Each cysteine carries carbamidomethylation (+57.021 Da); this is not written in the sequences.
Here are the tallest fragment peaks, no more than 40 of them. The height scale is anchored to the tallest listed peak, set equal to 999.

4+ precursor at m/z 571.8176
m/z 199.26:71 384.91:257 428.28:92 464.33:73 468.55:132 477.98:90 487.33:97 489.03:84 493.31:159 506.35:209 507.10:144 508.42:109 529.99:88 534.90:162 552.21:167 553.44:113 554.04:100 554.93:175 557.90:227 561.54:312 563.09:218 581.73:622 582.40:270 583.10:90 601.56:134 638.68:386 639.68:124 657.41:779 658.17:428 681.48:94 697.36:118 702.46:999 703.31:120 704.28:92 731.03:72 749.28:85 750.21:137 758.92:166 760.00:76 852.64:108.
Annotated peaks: 681.48 y6 | 384.91 y7²⁺ +S | 428.28 y8²⁺ +S | 508.42 y9²⁺ +C | 581.73 y10²⁺ +F | 638.68 y11²⁺ +L | 702.46 y12²⁺ +Q | 601.56 y16³⁺ | 657.41 y18³⁺ +PA | 561.54 b11²⁺ | 464.33 b5-H2O
First choice: ELAPAVSVLQLFCSSPKPALR as its M+1 isotope
P(correct): 90%
PTMs: only the fixed ones; Elemental formula: C103H171N27O29S; Intensity explained: 48%; Cleavages seen: 9 of 20; From protein: Coatomer subunit gamma-2 (Copg2, Q9QXK3); Species: Mus musculus; Neutral mass: 2283.241 Da (M+1 peak)

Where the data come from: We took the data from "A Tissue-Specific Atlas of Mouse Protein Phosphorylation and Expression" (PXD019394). Derived from Mus musculus. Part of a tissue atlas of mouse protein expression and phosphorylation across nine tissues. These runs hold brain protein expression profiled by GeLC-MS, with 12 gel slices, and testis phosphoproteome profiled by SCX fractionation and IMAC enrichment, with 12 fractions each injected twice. The sample: run type: fraction series; material: testis; extract: phosphopeptides, SCX-IMAC enrichment; fraction: 9. The protein sample was treated with trypsin for digestion. Acquisition details: instrument LTQ Orbitrap, fragmentation CID. Fragment m/z values are accurate only to about 0.5.